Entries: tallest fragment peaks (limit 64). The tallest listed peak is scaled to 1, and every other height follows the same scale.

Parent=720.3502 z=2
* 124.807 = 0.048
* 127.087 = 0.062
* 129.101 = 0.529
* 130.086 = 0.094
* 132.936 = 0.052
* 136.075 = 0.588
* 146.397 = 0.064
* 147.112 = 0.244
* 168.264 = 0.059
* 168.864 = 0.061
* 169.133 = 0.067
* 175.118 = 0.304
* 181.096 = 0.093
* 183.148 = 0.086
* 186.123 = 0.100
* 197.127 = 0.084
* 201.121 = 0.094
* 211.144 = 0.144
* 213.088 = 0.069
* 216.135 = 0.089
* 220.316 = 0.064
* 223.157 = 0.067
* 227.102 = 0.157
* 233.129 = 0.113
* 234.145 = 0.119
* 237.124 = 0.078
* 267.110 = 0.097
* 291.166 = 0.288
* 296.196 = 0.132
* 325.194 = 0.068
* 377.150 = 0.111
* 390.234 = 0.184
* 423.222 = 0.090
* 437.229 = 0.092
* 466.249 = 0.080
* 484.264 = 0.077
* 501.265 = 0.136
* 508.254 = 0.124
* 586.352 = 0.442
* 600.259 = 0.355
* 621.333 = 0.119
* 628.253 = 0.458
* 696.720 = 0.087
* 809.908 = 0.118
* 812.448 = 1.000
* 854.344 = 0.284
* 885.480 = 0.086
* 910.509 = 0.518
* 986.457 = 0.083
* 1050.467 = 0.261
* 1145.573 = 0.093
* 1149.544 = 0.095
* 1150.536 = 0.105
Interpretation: C[Pyro-carbamidomethyl]SFLHPEPVVGSK
Reliability: 65%
Lower-ranked matches: something unlisted - 35%
Observed mass: 1438.686 Da
Peak annotations:
y8+: 812.448
y1-H2O+: 129.101
b5+: 628.253
y6+: 586.352
a5+: 600.259
y3+: 291.166
b7+: 854.344
b9+: 1050.467
y1+: 147.112
y4+: 390.234
internal PVV: 296.196
y2+: 234.145
b10+: 1149.544
y1-NH3+: 130.086
internal PEPV: 423.222
y2-H2O+: 216.135
y9-H2O++: 466.249

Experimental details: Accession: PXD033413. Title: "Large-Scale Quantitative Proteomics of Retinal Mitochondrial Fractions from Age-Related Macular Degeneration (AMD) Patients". This one is from Homo sapiens. Digested with trypsin. The experiment used Orbitrap Fusion Lumos as its mass spectrometer.